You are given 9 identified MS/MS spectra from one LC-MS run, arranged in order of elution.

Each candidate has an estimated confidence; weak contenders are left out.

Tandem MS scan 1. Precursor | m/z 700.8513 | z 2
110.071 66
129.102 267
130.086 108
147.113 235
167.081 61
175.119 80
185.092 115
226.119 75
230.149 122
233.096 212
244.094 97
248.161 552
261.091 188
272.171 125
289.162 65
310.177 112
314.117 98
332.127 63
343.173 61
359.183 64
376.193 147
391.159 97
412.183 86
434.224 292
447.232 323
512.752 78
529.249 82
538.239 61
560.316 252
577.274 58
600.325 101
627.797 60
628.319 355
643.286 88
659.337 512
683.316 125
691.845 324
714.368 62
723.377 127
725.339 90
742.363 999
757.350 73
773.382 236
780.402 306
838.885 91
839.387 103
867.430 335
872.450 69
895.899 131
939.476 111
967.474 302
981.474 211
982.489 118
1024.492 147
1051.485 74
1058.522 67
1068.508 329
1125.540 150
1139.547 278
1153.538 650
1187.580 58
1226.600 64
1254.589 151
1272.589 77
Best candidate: GREWVNPQGETK
Probability: 99%
Labelled peaks: 129.10 is y1-H2O+, 130.09 is y1-NH3+, 147.11 is y1+, 226.12 is internal PQ, 230.15 is y2-H2O+, 248.16 is y2+, 343.17 is b3+, 412.18 is internal PQGE, 434.22 is y4+, 512.75 is b9++, 529.25 is b4+, 577.27 is b10++, 600.33 is a5+, 627.80 is b11++, 628.32 is b5+, 659.34 is y6+, 691.85 is p-H2O++, 714.37 is a6+, 725.34 is b6-NH3+, 742.36 is b6+, 773.38 is y7+, 872.45 is y8+, 939.48 is a8+, 967.47 is b8+, 1024.49 is b9+, 1058.52 is y9+, 1125.54 is a10+, 1153.54 is b10+, 1187.58 is y10+, 1226.60 is a11+, 1254.59 is b11+
Probably mixed in: EMASNSGYIASNR, 2+, precursor 700.32. Ions: 175.12 is y1+, 261.09 is b2+, 289.16 is y2+, 332.13 is b3+, 376.19 is y3+, 447.23 is y4+, 560.32 is y5+, 723.38 is y6+, 780.40 is y7+, 867.43 is y8+, 981.47 is y9+, 1068.51 is y10+, 1139.55 is y11+

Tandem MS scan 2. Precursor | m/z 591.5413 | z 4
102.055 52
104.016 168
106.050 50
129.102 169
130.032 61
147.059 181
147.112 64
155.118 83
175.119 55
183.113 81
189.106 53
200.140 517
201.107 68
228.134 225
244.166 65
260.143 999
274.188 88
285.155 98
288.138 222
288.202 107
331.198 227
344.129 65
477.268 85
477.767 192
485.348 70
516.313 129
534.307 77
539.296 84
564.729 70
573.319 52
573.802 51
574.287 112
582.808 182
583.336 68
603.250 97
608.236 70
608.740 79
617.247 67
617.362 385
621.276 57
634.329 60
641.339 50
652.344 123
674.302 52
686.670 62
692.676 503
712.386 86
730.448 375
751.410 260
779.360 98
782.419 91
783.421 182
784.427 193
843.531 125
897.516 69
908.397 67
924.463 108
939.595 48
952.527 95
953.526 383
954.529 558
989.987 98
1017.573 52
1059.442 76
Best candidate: C[+71.0371]IPMDAKEENGSC[+71.0371]IITGKPSK
Probability: 90%
Labelled peaks: 102.06 is E immonium, 129.10 is y1-H2O+, 147.06 is a1+, 147.11 is y1+, 260.14 is a2+, 288.14 is b2+, 331.20 is y3+, 344.13 is internal PMD, 516.31 is y5+, 617.36 is y6+, 692.68 is y19+++, 730.45 is y7+, 843.53 is y8+, 924.46 is y17++, 989.99 is y18++, 1017.57 is y9+

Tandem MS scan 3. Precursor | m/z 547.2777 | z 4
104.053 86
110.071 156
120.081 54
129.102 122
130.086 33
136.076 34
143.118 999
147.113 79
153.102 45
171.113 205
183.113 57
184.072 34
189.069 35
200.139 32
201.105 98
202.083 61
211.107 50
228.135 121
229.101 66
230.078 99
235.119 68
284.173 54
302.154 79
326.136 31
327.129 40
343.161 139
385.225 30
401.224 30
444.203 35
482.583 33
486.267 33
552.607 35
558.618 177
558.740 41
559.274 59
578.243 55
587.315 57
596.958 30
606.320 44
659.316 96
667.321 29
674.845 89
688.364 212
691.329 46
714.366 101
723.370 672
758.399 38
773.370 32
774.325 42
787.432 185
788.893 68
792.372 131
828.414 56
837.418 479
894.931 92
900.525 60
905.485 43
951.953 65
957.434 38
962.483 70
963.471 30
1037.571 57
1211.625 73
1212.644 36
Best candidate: GILNDPMPHC[+71.0371]HIVTTTTHK
Probability: 90%
Labelled peaks: 104.05 is M immonium, 110.07 is H immonium, 129.10 is y1-H2O+, 130.09 is y1-NH3+, 143.12 is a2+, 147.11 is y1+, 153.10 is b2-H2O+, 171.11 is b2+, 200.14 is internal LN-CO, 201.11 is internal PM-CO, 202.08 is internal ND-CO, 228.14 is internal LN, 229.10 is internal PM, 230.08 is internal ND, 235.12 is internal PH, 284.17 is y2+, 327.13 is internal NDP, 343.16 is internal LND, 385.23 is y3+, 482.58 is y12+++, 486.27 is y4+, 558.62 is y14+++, 587.32 is y5+, 596.96 is y15+++, 606.32 is y10++, 674.85 is y11++, 688.36 is y6+, 691.33 is b12-H2O++, 714.37 is y12-H2O++, 723.37 is y12++, 787.43 is y7+, 788.89 is y13++, 828.41 is y14-H2O++, 837.42 is y14++, 894.93 is y15++, 900.53 is y8+, 1037.57 is y9+, 1211.63 is y10+

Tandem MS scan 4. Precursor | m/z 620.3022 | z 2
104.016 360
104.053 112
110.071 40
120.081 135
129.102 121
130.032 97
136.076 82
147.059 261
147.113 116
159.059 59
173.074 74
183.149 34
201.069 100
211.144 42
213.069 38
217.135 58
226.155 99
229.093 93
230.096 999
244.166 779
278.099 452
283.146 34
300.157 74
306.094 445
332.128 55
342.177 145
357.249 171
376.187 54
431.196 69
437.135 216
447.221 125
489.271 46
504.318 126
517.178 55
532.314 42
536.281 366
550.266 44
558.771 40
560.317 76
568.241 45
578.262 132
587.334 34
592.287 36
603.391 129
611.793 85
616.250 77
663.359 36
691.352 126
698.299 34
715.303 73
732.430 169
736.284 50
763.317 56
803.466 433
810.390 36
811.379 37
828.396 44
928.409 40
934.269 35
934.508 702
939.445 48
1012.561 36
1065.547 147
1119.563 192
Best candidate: C[+71.0371]MMAEVFLPK
Probability: 90%
Labelled peaks: 104.05 is M immonium, 120.08 is F immonium, 129.10 is y1-H2O+, 147.06 is a1+, 147.11 is y1+, 183.15 is internal LP-CO, 211.14 is internal LP, 226.16 is y2-H2O+, 244.17 is y2+, 278.10 is a2+, 300.16 is internal AEV, 306.09 is b2+, 332.13 is internal MAE, 357.25 is y3+, 376.19 is internal EVF, 431.20 is internal MAEV, 437.14 is b3+, 447.22 is internal AEVF, 489.27 is internal EVFL, 504.32 is y4+, 603.39 is y5+, 611.79 is p-NH3++, 732.43 is y6+, 736.28 is b6+, 803.47 is y7+, 934.51 is y8+, 1065.55 is y9+

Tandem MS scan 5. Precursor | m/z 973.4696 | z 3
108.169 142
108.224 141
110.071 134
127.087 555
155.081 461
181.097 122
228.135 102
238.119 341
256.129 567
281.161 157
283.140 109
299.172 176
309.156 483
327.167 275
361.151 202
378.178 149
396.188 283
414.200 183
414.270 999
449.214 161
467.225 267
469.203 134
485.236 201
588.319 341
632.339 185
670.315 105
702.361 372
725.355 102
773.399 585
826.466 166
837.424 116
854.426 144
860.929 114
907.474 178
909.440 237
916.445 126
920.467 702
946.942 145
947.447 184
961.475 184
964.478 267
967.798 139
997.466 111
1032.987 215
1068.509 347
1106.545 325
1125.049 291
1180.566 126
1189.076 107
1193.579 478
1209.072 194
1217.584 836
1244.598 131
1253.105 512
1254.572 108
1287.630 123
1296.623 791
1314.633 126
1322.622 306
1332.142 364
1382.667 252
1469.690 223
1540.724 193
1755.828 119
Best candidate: GPTASAGQLAATHSQAFESWFANC[+71.0371]PGLK
Probability: 90%
Labelled peaks: 110.07 is H immonium, 127.09 is a2+, 155.08 is b2+, 228.14 is a3+, 238.12 is b3-H2O+, 256.13 is b3+, 299.17 is a4+, 309.16 is b4-H2O+, 327.17 is b4+, 396.19 is b5-H2O+, 414.20 is b5+, 414.27 is y4+, 467.23 is b6-H2O+, 485.24 is b6+, 588.32 is y5+, 670.32 is b8+, 702.36 is y6+, 725.36 is b16++, 773.40 is y7+, 920.47 is y8+, 946.94 is y16++, 947.45 is y16++ 13C, 967.80 is p-NH3+++, 997.47 is y17++, 1032.99 is y18++, 1068.51 is y19++, 1106.55 is y9+, 1125.05 is y20++, 1180.57 is y21-NH3++, 1189.08 is y21++, 1193.58 is y10+, 1209.07 is y22-NH3++, 1217.58 is y22++, 1244.60 is y23-NH3++, 1253.11 is y23++, 1296.62 is y24++, 1322.62 is y11+, 1332.14 is y25++, 1382.67 is y26++, 1469.69 is y12+, 1540.72 is y13+, 1755.83 is y15+

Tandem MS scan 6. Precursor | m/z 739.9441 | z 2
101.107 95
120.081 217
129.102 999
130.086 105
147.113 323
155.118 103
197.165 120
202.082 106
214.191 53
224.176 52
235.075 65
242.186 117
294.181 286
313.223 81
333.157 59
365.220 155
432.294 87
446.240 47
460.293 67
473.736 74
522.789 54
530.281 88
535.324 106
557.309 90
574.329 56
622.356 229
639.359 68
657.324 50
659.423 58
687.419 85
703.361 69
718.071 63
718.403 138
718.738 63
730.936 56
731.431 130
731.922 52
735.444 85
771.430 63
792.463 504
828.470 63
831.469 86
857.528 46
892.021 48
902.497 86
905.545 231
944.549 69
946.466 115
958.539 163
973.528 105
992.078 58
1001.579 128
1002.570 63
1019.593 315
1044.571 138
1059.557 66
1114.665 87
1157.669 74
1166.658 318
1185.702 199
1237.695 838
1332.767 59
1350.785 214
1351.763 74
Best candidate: KIAFNLGLSGLAFK
Probability: 99%
Labelled peaks: 101.11 is a1+, 120.08 is F immonium, 129.10 is y1-H2O+, 130.09 is y1-NH3+, 147.11 is y1+, 214.19 is a2+, 224.18 is b2-H2O+, 242.19 is b2+, 294.18 is y2+, 313.22 is b3+, 333.16 is internal AFN, 365.22 is y3+, 432.29 is a4+, 446.24 is internal IAFN, 460.29 is b4+, 535.32 is y5+, 557.31 is b5-NH3+, 622.36 is y6+, 659.42 is a6+, 687.42 is b6+, 730.94 is p-H2O++, 731.43 is p-NH3++, 735.44 is y7+, 792.46 is y8+, 857.53 is b8+, 905.55 is y9+, 944.55 is b9+, 1001.58 is b10+, 1002.57 is y10-NH3+, 1019.59 is y10+, 1114.67 is b11+, 1166.66 is y11+, 1185.70 is b12+, 1237.70 is y12+, 1332.77 is b13+, 1350.79 is y13+

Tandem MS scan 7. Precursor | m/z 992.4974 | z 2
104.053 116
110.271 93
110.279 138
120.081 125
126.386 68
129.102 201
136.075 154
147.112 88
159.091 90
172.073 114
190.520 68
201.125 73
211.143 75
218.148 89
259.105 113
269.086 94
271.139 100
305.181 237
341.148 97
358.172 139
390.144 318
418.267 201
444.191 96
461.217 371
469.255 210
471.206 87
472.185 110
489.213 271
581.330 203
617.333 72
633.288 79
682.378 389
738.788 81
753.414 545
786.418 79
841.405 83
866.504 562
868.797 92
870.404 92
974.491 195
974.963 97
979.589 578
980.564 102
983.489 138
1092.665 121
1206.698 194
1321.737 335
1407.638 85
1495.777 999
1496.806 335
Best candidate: MSNGVC[+71.0371]DNLLLATYLSAK
Probability: 90%
Labelled peaks: 104.05 is M immonium, 129.10 is y1-H2O+, 136.08 is Y immonium, 147.11 is y1+, 172.07 is internal NG, 201.13 is y2-NH3+, 218.15 is y2+, 259.11 is internal SNG, 271.14 is internal NGV, 305.18 is y3+, 358.17 is internal SNGV, 390.14 is b4+, 418.27 is y4+, 461.22 is a5+, 471.21 is b5-H2O+, 472.19 is b5-NH3+, 489.21 is b5+, 581.33 is y5+, 682.38 is y6+, 753.41 is y7+, 866.50 is y8+, 979.59 is y9+, 983.49 is p-H2O++, 1092.67 is y10+, 1206.70 is y11+, 1321.74 is y12+, 1495.78 is y13+

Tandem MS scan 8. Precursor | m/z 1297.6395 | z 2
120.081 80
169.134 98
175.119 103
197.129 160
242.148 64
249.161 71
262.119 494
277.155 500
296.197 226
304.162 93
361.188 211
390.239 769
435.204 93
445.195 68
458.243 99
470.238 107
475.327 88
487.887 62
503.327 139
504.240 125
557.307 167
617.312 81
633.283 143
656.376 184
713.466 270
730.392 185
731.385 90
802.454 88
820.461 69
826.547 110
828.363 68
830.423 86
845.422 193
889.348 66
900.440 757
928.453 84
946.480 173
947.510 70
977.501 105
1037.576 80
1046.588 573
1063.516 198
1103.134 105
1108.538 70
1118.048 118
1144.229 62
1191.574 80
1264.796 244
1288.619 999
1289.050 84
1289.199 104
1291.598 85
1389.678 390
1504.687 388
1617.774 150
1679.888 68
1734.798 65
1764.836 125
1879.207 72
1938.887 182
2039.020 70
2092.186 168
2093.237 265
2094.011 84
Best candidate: FNVPVVC[+71.0371]FIDTPGAYPGIEAEER
Probability: 90%
Labelled peaks: 120.08 is F immonium, 169.13 is internal VP-CO, 175.12 is y1+, 197.13 is internal VP, 262.12 is b2+, 296.20 is internal VPV, 304.16 is y2+, 361.19 is b3+, 435.20 is internal C[+71.0371]FI, 458.24 is b4+, 504.24 is y4+, 557.31 is b5+, 617.31 is internal PVVC[+71.0371]F, 633.28 is y5+, 656.38 is b6+, 730.39 is internal PVVC[+71.0371]FI, 830.42 is b7+, 900.44 is y8+, 977.50 is b8+, 1063.52 is y9+, 1108.54 is y20-H2O++, 1191.57 is y11+, 1288.62 is y12+, 1389.68 is y13+, 1504.69 is y14+, 1617.77 is y15+, 1764.84 is y16+, 1938.89 is y17+

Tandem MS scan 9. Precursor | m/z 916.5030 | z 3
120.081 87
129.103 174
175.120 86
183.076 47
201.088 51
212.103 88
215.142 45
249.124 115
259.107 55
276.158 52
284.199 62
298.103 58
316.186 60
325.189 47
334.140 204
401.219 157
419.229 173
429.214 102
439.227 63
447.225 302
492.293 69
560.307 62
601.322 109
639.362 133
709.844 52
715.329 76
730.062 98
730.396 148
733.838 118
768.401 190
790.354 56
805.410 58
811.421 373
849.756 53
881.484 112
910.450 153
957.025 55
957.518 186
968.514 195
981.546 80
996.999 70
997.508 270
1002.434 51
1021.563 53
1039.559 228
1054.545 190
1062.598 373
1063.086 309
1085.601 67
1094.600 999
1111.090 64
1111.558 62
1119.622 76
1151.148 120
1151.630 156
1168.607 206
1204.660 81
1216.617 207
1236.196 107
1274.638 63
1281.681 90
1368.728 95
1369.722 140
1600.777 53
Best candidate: EFGLIPEIIGRLPVLTHM(+15.99)NPLDEK
Probability: 90%
Labelled peaks: 120.08 is F immonium, 129.10 is y1-H2O+, 249.12 is a2+, 259.11 is b2-H2O+, 276.16 is y2+, 284.20 is internal GLI, 325.19 is internal NPL, 334.14 is b3+, 419.23 is a4+, 429.21 is b4-H2O+, 447.23 is b4+, 560.31 is b5+, 601.32 is y5+, 639.36 is b6-H2O+, 768.40 is b7-H2O+, 881.48 is b8-H2O+, 981.55 is y17++, 1062.60 is y19-CH4SO++, 1085.60 is y19-H2O++, 1094.60 is y19++, 1151.15 is y20++, 1236.20 is y22++

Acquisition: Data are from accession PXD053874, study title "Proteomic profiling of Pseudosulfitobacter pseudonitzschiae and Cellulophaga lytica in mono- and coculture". Organisms in this study: Cellulophaga lytica and Pseudosulfitobacter pseudonitzschiae. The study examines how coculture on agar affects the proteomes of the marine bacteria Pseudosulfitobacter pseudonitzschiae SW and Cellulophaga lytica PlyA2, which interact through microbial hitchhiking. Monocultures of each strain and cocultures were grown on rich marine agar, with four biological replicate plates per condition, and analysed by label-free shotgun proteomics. Protease: trypsin. Instrument: Orbitrap Exploris 480 (fragmentation by HCD).